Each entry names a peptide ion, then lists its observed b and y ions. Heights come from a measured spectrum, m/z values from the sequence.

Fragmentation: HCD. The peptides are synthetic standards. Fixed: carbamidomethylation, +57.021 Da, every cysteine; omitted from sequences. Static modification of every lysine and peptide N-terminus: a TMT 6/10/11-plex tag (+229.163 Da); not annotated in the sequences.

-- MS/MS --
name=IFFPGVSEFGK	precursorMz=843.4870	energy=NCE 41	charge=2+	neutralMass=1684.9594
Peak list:
343.25 -> I=100 = b1
376.28 -> I=17 = y1
433.30 -> I=32 = y2
490.32 -> I=100 = b2
525.30 -> I=2 = y8 2+
580.37 -> I=33 = y3
637.39 -> I=36 = b3
709.41 -> I=11 = y4
734.44 -> I=1 = b4
791.47 -> I=10 = b5
796.44 -> I=26 = y5
890.53 -> I=4 = b6
895.51 -> I=7 = y6
952.53 -> I=10 = y7
977.57 -> I=2 = b7
1049.58 -> I=45 = y8
1106.61 -> I=3 = b8
1196.65 -> I=7 = y9
1343.72 -> I=4 = y10

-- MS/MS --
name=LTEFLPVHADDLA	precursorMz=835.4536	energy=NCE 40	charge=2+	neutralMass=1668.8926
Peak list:
343.25 -> I=19 = b1
444.30 -> I=11 = b2
573.34 -> I=63 = b3
583.84 -> I=4 = b8 2+
641.29 -> I=6 = y6
676.87 -> I=3 = b10 2+
720.41 -> I=100 = b4
734.39 -> I=4 = b11 2+
833.50 -> I=91 = b5
837.41 -> I=2 = y8
930.55 -> I=16 = b6
1029.62 -> I=24 = b7

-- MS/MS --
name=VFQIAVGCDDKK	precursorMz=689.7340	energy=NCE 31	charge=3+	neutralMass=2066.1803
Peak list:
329.24 -> I=48 = b1
367.27 -> I=100 = y2 2+
376.28 -> I=10 = y1
424.78 -> I=65 = y3 2+
476.31 -> I=17 = b2
482.30 -> I=6 = y4 2+
562.31 -> I=8 = y5 2+
590.82 -> I=27 = y6 2+
604.37 -> I=31 = b3
640.36 -> I=17 = y7 2+
675.88 -> I=33 = y8 2+
717.45 -> I=23 = b4
732.42 -> I=23 = y9 2+
733.53 -> I=8 = y2
788.49 -> I=23 = b5
796.45 -> I=17 = y10 2+
846.46 -> I=6 = b11 2+
848.56 -> I=2 = y3
869.98 -> I=69 = y11 2+
887.56 -> I=17 = b6
944.58 -> I=4 = b7
963.59 -> I=4 = y4
1123.62 -> I=4 = y5
1180.64 -> I=17 = y6
1219.63 -> I=17 = b9
1279.71 -> I=6 = y7
1334.66 -> I=21 = b10
1350.75 -> I=6 = y8

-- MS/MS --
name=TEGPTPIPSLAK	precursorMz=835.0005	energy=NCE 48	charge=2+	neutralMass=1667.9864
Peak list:
331.22 -> I=69 = b1
376.28 -> I=71 = y1
447.31 -> I=46 = y2
460.26 -> I=100 = b2
517.28 -> I=76 = b3
560.40 -> I=15 = y3
614.33 -> I=13 = b4
647.43 -> I=17 = y4
715.38 -> I=45 = b5
744.48 -> I=61 = y5
812.44 -> I=6 = b6
857.57 -> I=4 = y6
925.52 -> I=7 = b7
954.62 -> I=3 = y7

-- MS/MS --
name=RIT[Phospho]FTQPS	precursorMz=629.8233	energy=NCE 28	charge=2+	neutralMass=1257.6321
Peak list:
106.05 -> I=4 = y1
203.10 -> I=92 = y2
331.16 -> I=7 = y3
386.27 -> I=6 = b1
414.22 -> I=3 = b4 2+
432.21 -> I=6 = y4
464.75 -> I=13 = b5 2+
499.36 -> I=3 = b2
528.78 -> I=100 = b6 2+
577.30 -> I=6 = b7 2+
579.28 -> I=3 = y5
680.37 -> I=5 = b3
827.44 -> I=4 = b4
928.49 -> I=6 = b5
1056.54 -> I=14 = b6

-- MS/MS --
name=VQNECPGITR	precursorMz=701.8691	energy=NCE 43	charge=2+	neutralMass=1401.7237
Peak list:
175.12 -> I=100 = y1
276.17 -> I=20 = y2
329.24 -> I=84 = b1
389.25 -> I=6 = y3
446.27 -> I=9 = y4
457.30 -> I=60 = b2
543.32 -> I=62 = y5
571.34 -> I=45 = b3
700.38 -> I=65 = b4
703.36 -> I=41 = y6
832.40 -> I=43 = y7
860.41 -> I=48 = b5
946.44 -> I=13 = y8
1014.49 -> I=33 = b7
1074.50 -> I=20 = y9

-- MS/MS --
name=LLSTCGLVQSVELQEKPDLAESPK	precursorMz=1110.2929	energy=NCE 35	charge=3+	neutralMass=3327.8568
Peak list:
343.25 -> I=63 = b1
376.28 -> I=37 = y1
456.34 -> I=45 = b2
473.33 -> I=97 = y2
543.37 -> I=26 = b3
560.36 -> I=45 = y3
644.42 -> I=13 = b4
689.40 -> I=16 = y4
721.93 -> I=24 = y9 2+
760.44 -> I=26 = y5
786.46 -> I=8 = y10 2+
804.45 -> I=16 = b5
850.49 -> I=8 = y11 2+
861.47 -> I=39 = b6
873.52 -> I=53 = y6
907.03 -> I=18 = y12 2+
971.55 -> I=13 = y13 2+
974.55 -> I=66 = b7
988.55 -> I=8 = y7
1064.60 -> I=8 = y15 2+
1073.62 -> I=53 = b8
1085.60 -> I=100 = y8
1122.64 -> I=34 = b16 2+
1128.63 -> I=11 = y16 2+
1178.16 -> I=8 = y17 2+
1201.68 -> I=29 = b9
1228.68 -> I=29 = b18 2+
1263.21 -> I=11 = y19 2+
1288.71 -> I=13 = b10
1385.26 -> I=11 = b21 2+
1387.78 -> I=8 = b11
1393.75 -> I=8 = y21 2+
1428.78 -> I=8 = b22 2+
1437.27 -> I=8 = y22 2+
1442.86 -> I=8 = y9
1516.82 -> I=16 = b12
1571.90 -> I=11 = y10
1629.91 -> I=5 = b13
1699.96 -> I=5 = y11
1757.97 -> I=8 = b14